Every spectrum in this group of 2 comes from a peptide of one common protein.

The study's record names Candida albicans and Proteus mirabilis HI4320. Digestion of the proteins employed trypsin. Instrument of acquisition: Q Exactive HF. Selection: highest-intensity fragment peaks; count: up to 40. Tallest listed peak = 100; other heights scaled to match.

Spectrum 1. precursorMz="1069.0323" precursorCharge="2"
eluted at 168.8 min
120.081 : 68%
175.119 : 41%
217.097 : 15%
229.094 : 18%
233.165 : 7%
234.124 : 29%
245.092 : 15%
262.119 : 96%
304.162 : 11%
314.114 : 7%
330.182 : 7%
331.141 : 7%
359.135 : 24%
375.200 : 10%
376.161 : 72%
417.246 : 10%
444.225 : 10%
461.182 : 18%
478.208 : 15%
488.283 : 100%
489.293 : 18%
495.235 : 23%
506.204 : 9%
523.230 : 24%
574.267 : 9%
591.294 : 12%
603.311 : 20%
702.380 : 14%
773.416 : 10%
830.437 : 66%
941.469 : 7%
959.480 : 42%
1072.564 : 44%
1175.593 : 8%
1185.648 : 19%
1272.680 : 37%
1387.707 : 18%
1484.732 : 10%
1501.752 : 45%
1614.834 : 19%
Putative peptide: FNNFINDSLLEGAVDALER
Certainty: very strong, 99%
Identified fragments: [(175.119, "y1"), (304.162, "y2"), (417.246, "y3"), (488.283, "y4"), (603.311, "y5"), (702.380, "y6"), (773.416, "y7"), (830.437, "y8"), (959.480, "y9"), (1072.564, "y10"), (1185.648, "y11"), (1272.680, "y12"), (1387.707, "y13"), (1501.752, "y14"), (1614.834, "y15"), (262.119, "b2"), (376.161, "b3"), (523.230, "b4"), (941.469, "y9-H2O"), (1484.732, "y14-NH3"), (245.092, "b2-NH3"), (359.135, "b3-NH3"), (506.204, "b4-NH3"), (234.124, "a2"), (495.235, "a4"), (229.094, "NN internal"), (120.081, "immonium F")]

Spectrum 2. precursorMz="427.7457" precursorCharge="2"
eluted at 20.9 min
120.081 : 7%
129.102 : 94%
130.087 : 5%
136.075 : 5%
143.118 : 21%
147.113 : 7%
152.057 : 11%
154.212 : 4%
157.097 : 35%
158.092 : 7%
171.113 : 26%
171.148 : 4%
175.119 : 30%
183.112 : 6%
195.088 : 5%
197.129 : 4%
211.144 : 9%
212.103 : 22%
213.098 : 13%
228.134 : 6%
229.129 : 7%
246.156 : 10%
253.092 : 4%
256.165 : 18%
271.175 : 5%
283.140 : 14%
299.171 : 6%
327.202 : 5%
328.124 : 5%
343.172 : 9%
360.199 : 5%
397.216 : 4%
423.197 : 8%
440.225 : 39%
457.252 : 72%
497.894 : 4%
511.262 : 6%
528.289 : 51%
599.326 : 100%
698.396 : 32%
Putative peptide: GVVAAPNAR
Certainty: very strong, 99%
Identified fragments: [(175.119, "y1"), (246.156, "y2"), (360.199, "y3"), (457.252, "y4"), (229.129, "y4²⁺"), (528.289, "y5"), (599.326, "y6"), (698.396, "y7"), (157.097, "b2"), (256.165, "b3"), (327.202, "b4"), (158.092, "y1-NH3"), (343.172, "y3-NH3"), (440.225, "y4-NH3"), (511.262, "y5-NH3"), (129.102, "a2"), (143.118, "VA-CO internal"), (171.113, "VA internal"), (212.103, "PN internal"), (283.140, "APN internal")]

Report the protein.
6,7-dimethyl-8-ribityllumazine synthase (ribH, B4EU19, Proteus mirabilis).

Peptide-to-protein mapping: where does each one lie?
GVVAAPNAR (6-14), FNNFINDSLLEGAVDALER (22-40).

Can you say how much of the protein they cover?
28/156 residues (18%).